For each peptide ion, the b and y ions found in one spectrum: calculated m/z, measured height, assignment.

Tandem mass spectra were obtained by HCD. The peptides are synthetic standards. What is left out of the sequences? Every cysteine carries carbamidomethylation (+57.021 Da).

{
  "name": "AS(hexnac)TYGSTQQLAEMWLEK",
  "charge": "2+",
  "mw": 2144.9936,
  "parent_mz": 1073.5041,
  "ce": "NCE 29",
  "masses": [147.113, 276.155, 389.239, 575.319, 706.359, 835.402, 842.406, 906.439, 1019.523, 1147.582, 1275.640, 1376.688, 1463.720, 1520.741],
  "heights": [25, 25, 99, 72, 59, 61, 21, 100, 100, 73, 27, 30, 20, 60],
  "label": ["y1", "y2", "y3", "y4", "y5", "y6", "y14^2", "y7", "y8", "y9", "y10", "y11", "y12", "y13"]
}

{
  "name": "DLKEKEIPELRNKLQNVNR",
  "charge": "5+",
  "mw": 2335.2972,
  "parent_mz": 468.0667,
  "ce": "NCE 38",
  "masses": [175.119, 194.619, 229.118, 289.162, 372.200, 388.230, 399.224, 418.918, 428.742, 486.256, 489.272, 493.281, 494.283, 502.273, 569.665, 571.331, 627.873, 630.332, 683.388, 692.394, 733.404, 740.921, 743.393, 797.463, 861.984, 985.554],
  "heights": [47, 2, 6, 47, 5, 44, 7, 33, 4, 16, 11, 4, 100, 66, 4, 7, 52, 48, 8, 45, 8, 100, 17, 13, 16, 4],
  "label": ["y1", "y3^2", "b2", "y2", "b6^2", "y3", "b10^3", "y10^3", "b7^2", "b4", "b12^3", "y8^2", "y12^3", "y4", "b14^3", "y9^2", "y10^2", "y5", "b17^3", "y11^2", "b12^2", "y12^2", "b6", "y13^2", "y14^2", "y8"]
}

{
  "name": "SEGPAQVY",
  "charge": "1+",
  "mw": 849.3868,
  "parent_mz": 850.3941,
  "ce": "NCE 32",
  "masses": [182.081, 274.103, 371.156, 409.208, 442.193, 570.252, 577.298, 634.320, 669.320],
  "heights": [54, 44, 18, 25, 76, 100, 45, 63, 89],
  "label": ["y1", "b3", "b4", "y3", "b5", "b6", "y5", "y6", "b7"]
}